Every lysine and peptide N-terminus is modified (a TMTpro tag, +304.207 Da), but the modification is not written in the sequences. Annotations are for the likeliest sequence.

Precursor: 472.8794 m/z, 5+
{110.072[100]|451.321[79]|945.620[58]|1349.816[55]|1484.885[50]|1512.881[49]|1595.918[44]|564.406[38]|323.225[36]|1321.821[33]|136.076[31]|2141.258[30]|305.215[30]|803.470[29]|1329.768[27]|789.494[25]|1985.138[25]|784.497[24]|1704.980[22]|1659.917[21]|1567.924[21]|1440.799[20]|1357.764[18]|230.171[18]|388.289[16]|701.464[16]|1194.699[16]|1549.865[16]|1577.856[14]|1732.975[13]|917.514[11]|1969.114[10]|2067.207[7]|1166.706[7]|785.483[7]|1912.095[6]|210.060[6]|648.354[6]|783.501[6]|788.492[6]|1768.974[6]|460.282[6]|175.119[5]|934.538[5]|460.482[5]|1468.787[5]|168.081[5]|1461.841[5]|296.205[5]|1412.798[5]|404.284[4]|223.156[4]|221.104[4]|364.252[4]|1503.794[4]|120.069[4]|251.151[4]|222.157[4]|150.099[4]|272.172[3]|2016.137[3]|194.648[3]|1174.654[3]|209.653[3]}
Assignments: 451.321 -> y1 | 564.406 -> y2 | 701.464 -> y3 | 404.284 -> b1 | 803.470 -> b5 | 917.514 -> b6 | 1349.816 -> b7 | 1512.881 -> b8 | 1659.917 -> b9 | 784.497 -> y4-CH4SO | 1595.918 -> b9-CH4SO | 1732.975 -> b10-CH4SO | 1321.821 -> a7 | 1484.885 -> a8 | 110.072 -> immonium H | 136.076 -> immonium Y | 305.215 -> tag ion
ID: VRAGDNKYM(ox)HLK
Est. probability: 99%
Chemical formula: C86[13C]21H177N23[15N]6O27S | Precursor mass error: -0.4 ppm | Matched intensity: 55% | Bonds covered: 8 of 11 | Taxon: Homo sapiens

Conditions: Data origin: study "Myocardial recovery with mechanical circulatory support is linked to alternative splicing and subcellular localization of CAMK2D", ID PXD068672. The sample analysed here came from Homo sapiens. Experimental condition: material: left ventricular myocardium. The sample was digested using trypsin. Measurements were performed with Q Exactive HF-X as the instrument. Multiply charged fragments may be listed at their singly charged m/z, since the data were charge-deconvoluted.